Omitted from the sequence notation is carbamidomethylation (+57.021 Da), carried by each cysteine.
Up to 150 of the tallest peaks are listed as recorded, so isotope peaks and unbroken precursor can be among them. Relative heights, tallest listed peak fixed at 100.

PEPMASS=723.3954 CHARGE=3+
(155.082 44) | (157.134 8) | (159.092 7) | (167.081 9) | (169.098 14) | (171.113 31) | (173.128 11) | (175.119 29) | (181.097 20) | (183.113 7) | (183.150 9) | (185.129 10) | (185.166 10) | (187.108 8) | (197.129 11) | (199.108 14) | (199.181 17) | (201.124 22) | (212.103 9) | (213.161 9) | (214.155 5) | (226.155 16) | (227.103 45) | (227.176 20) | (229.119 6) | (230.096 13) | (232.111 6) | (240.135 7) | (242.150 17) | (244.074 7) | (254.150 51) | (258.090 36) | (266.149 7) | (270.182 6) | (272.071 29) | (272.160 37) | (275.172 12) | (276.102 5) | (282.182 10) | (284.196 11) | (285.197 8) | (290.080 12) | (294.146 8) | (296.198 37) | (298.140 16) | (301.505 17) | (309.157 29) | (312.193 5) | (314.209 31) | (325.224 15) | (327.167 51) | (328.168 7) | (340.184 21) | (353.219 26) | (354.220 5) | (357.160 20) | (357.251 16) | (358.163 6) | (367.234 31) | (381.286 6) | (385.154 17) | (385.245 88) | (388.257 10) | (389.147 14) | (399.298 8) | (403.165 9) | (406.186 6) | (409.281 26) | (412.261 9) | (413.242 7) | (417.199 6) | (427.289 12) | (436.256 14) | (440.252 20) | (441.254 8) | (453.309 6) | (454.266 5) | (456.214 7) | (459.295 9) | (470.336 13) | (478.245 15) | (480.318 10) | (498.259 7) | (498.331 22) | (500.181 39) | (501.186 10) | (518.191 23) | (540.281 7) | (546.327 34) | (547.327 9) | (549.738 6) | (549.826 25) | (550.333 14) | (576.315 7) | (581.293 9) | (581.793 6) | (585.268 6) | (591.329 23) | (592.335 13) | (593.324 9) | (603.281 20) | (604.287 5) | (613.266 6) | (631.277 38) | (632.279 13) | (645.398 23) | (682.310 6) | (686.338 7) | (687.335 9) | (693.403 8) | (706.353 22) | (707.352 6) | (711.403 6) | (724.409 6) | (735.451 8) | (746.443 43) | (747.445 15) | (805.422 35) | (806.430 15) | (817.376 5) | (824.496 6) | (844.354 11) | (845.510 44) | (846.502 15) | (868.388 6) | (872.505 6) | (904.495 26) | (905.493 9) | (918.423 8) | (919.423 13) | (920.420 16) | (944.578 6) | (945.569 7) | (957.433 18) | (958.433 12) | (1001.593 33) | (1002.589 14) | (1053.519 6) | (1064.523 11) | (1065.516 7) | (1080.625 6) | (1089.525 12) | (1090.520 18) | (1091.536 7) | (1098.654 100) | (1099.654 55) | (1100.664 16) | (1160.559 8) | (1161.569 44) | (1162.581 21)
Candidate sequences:
  ECLDIPTQIPGVVTVSALGAK [confident]
Theoretical neutral mass: 2167.1559 Da
Mass error: +3.9 ppm
Bonds covered: 15 of 20
Residues the ladder does not order: E1-C2, P6-Q8, G19-K21
Peak annotations: 275.172 (y3+), 388.257 (y4+), 459.295 (y5+), 546.327 (y6+), 645.398 (y7+), 746.443 (y8+), 845.510 (y9+), 944.578 (y10+), 1001.593 (y11+), 1098.654 (y12+), 549.826 (y12++), 290.080 (b2+), 403.165 (b3+), 518.191 (b4+), 631.277 (b5+), 957.433 (b8+), 201.124 (y2-NH3+), 1080.625 (y12-H2O+), 272.071 (b2-H2O+), 385.154 (b3-H2O+), 500.181 (b4-H2O+), 613.266 (b5-H2O+), 603.281 (a5+), 242.150 (int(ALG)), 254.150 (int(PGV)), 272.160 (int(SAL)), 309.157 (int(PTQ-H2O)), 312.193 (int(IPT)), 327.167 (int(PTQ)), 353.219 (int(PGVV)), 367.234 (int(IPGV)), 389.147 (int(CLD)), 440.252 (int(IPTQ)), 454.266 (int(PGVVT)), 328.168 (int(PTQ) iso1), 354.220 (int(PGVV) iso1), 441.254 (int(IPTQ) iso1), 501.186 (b4-H2O+ iso1), 547.327 (y6+ iso1), 604.287 (a5+ iso1), 632.279 (b5+ iso1), 747.445 (y8+ iso1), 958.433 (b8+ iso1), 1002.589 (y11+ iso1), 1099.654 (y12+ iso1), 1100.664 (y12+ iso2)

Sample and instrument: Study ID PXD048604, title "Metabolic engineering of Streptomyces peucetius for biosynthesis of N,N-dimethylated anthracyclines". The sample was prepared from Streptomyces peucetius subsp. caesius. Protein digestion was performed with trypsin. MS instrument: Q Exactive HF | fragmentation: HCD.